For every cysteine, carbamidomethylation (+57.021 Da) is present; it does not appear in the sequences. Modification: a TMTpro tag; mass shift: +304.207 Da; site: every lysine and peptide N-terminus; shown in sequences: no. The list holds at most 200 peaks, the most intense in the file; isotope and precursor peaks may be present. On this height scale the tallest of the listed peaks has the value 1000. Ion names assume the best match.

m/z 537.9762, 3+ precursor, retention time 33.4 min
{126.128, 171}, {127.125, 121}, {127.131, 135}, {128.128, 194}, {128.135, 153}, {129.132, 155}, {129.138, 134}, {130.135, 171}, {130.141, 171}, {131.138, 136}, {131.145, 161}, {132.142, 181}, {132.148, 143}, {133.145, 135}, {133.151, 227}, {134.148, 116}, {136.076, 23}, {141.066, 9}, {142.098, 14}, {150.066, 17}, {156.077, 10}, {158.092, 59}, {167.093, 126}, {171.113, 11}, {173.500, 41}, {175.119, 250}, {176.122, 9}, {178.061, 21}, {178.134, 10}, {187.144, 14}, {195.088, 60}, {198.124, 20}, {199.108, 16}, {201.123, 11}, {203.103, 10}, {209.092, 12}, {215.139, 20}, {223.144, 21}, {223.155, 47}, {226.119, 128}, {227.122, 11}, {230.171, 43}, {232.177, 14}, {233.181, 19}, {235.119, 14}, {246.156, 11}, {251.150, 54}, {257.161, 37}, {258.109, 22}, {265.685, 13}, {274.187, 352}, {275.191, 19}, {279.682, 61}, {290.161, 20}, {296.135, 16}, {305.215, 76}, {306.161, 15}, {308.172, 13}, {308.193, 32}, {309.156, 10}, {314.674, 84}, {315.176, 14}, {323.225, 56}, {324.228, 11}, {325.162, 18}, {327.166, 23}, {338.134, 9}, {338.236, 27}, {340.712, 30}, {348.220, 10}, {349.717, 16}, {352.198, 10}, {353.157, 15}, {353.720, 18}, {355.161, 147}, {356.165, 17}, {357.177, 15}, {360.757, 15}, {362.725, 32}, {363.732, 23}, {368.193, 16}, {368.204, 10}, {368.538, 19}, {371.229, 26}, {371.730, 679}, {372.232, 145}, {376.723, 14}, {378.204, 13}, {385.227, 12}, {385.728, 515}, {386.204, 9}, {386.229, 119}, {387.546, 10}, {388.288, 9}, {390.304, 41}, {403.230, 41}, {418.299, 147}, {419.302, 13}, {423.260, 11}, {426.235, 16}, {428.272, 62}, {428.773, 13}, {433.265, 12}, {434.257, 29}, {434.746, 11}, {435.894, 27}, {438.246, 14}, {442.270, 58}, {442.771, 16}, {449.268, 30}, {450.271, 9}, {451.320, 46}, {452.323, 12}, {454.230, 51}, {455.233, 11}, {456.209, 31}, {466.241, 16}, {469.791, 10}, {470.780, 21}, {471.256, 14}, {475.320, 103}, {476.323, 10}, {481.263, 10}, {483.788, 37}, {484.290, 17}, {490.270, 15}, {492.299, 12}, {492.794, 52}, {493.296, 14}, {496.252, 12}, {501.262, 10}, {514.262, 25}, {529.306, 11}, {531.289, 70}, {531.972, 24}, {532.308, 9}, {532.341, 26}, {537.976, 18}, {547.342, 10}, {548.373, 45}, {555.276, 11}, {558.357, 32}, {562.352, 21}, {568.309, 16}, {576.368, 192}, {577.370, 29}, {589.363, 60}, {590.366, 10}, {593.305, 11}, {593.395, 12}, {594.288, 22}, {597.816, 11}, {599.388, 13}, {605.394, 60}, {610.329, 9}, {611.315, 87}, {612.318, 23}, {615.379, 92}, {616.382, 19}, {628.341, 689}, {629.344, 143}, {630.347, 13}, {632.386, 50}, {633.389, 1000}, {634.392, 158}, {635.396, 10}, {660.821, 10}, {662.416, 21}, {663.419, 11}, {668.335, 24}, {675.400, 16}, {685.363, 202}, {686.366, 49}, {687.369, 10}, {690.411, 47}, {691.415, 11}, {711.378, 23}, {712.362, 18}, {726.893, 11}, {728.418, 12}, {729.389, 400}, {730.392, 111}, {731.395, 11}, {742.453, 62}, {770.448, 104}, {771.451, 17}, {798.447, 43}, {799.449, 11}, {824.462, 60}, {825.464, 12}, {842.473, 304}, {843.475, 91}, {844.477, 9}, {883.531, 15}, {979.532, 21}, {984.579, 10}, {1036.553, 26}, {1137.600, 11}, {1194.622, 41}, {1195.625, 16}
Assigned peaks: 126.128 = tag reporter | 127.125 = tag reporter | 127.131 = tag reporter | 128.128 = tag reporter | 128.135 = tag reporter | 129.132 = tag reporter | 129.138 = tag reporter | 130.135 = tag reporter | 130.141 = tag reporter | 131.138 = tag reporter | 131.145 = tag reporter | 132.142 = tag reporter | 132.148 = tag reporter | 133.145 = tag reporter | 133.151 = tag reporter | 134.148 = tag reporter | 158.092 = y1-NH3 | 167.093 = internal-GH-CO | 171.113 = internal-TP-CO | 175.119 = y1 | 176.122 = y1 isotope | 187.144 = internal-LT-CO | 195.088 = internal-GH | 198.124 = internal-PQ-CO | 199.108 = internal-TP | 215.139 = internal-LT | 223.155 = internal-HL-CO | 226.119 = internal-PQ | 227.122 = internal-PQ isotope | 251.150 = internal-HL | 257.161 = y2-NH3 | 258.109 = internal-QE | 274.187 = y2 | 275.191 = y2 isotope | 296.135 = internal-TGH | 305.215 = whole tag | 306.161 = y5-NH3++ | 308.172 = internal-GHL | 309.156 = internal-TPQ-H2O | 314.674 = y5++ | 315.176 = y5++ isotope | 327.166 = internal-TPQ | 352.198 = internal-HLT | 353.157 = internal-GTGH | 355.161 = internal-PQE | 356.165 = internal-PQE isotope | 357.177 = internal-QEV | 376.723 = b5-H2O++ | 385.728 = b5++ | 386.204 = y3-NH3 | 386.229 = b5++ isotope | 390.304 = a1 | 403.230 = y3 | 418.299 = b1 | 419.302 = b1 isotope | 433.265 = b6-H2O++ | 442.270 = b6++ | 442.771 = b6++ isotope | 454.230 = internal-PQEV | 455.233 = internal-PQEV isotope | 456.209 = internal-TPQE | 475.320 = b2 | 476.323 = b2 isotope | 481.263 = y8-H2O++ | 483.788 = b7-H2O++ | 484.290 = b7-H2O++ isotope | 490.270 = y8++ | 492.794 = b7++ | 493.296 = b7++ isotope | 514.262 = y4-NH3 | 531.289 = y4 | 531.972 = precursor-H2O+++ | 532.308 = precursor-H2O+++ isotope | 537.976 = precursor+++ | 548.373 = a3 | 558.357 = b3-H2O | 576.368 = b3 | 577.370 = b3 isotope | 597.816 = y11++ | 605.394 = a4 | 610.329 = y5-H2O | 611.315 = y5-NH3 | 612.318 = y5-NH3 isotope | 615.379 = b4-H2O | 616.382 = b4-H2O isotope | 628.341 = y5 | 629.344 = y5 isotope | 630.347 = y5 2nd isotope | 633.389 = b4 | 634.392 = b4 isotope | 635.396 = b4 2nd isotope | 711.378 = y6-H2O | 712.362 = y6-NH3 | 729.389 = y6 | 730.392 = y6 isotope | 731.395 = y6 2nd isotope | 742.453 = a5 | 770.448 = b5 | 771.451 = b5 isotope | 824.462 = y7-H2O | 825.464 = y7-H2O isotope | 842.473 = y7 | 843.475 = y7 isotope | 844.477 = y7 2nd isotope | 883.531 = b6 | 979.532 = y8 | 984.579 = b7 | 1036.553 = y9 | 1137.600 = y10 | 1194.622 = y11 | 1195.625 = y11 isotope
Proposed peptides: {"LGTGHLTPQEVR": "99%"}
PTMs: only the fixed ones; Monoisotopic mass: 1610.9065 Da; Error: +0.2 ppm; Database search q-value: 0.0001; Measured neutral mass: 1610.907 Da

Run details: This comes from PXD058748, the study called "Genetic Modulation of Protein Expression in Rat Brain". The sample material stems from Rattus norvegicus. Sample details: material: whole brain. enzyme=trypsin. The fragmentation method was HCD, and the measurements were made on Orbitrap Fusion.